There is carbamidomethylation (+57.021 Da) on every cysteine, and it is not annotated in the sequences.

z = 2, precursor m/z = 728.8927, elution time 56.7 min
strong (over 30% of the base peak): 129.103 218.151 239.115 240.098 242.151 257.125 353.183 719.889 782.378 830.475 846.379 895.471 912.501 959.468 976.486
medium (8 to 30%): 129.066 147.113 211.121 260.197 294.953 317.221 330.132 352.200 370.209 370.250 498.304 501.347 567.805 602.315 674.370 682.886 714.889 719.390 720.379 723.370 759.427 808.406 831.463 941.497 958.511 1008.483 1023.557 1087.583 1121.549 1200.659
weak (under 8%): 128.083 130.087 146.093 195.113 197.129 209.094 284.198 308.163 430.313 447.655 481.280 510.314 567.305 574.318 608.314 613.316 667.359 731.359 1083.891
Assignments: 129.103 [y1-H2O+], 130.087 [y1-NH3+], 147.113 [y1+], 218.151 [y2+], 239.115 [b2-H2O+], 240.098 [b2-NH3+], 257.125 [b2+], 284.198 [internal-ALV], 317.221 [y3+], 330.132 [internal-AEE], 352.200 [b3-H2O+], 353.183 [b3-NH3+], 370.209 [b3+], 501.347 [y5+], 608.314 [b5-H2O+], 719.390 [parent-H2O++], 719.889 [parent-NH3++], 759.427 [y7+], 808.406 [b7-H2O+], 830.475 [y8+], 941.497 [y9-NH3+], 958.511 [y9+], 1008.483 [b9-H2O+], 1121.549 [b10-H2O+]
ID: QQLQQAEEALVAK at M+1 (prob. 0.60) or QQLQ[+0.9840]QAEEALVAK (prob. 0.25)
A deamidated peptide is hard to tell from a heavier isotope of the unmodified one.
Source protein: NF-kappa-B essential modulator (IKBKG, Q9Y6K9)
Organism: Homo sapiens
Precursor neutral mass: 1455.771 Da (M+1 peak)

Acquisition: Sample origin: Homo sapiens. For digestion, trypsin was used. The data were collected using HCD fragmentation.